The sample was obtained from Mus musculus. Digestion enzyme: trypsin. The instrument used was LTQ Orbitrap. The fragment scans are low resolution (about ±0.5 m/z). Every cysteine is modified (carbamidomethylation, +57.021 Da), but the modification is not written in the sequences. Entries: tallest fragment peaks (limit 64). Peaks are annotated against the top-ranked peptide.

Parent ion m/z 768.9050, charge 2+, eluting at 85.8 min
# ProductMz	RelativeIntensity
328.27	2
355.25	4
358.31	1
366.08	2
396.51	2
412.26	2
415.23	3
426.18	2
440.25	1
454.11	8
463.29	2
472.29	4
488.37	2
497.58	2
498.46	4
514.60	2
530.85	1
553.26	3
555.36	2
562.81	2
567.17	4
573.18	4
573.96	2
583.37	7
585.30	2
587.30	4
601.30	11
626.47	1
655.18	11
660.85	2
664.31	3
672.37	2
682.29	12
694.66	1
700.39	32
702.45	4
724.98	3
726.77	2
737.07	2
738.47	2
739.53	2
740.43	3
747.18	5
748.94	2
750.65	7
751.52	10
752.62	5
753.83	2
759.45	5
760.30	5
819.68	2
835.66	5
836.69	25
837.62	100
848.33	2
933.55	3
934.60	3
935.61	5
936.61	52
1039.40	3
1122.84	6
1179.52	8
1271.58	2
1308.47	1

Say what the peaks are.
498.46 = y4, 740.43 = y6 +LE, 837.62 = y7 +P, 936.61 = y8 +V, 1179.52 = y10 +GW, 655.18 = y11++ +E, 415.23 = b4, 601.30 = b5 +W, 700.39 = b6 +V, 1039.40 = b9 +PLE, 583.37 = b5-H2O, 682.29 = b6-H2O, 573.18 = a5, 672.37 = a6

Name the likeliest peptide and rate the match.
LDEGWVPLETMIK(+6.02) (confidence 0.99)

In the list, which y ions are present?
y4, y6, y7, y8, y10 and y11.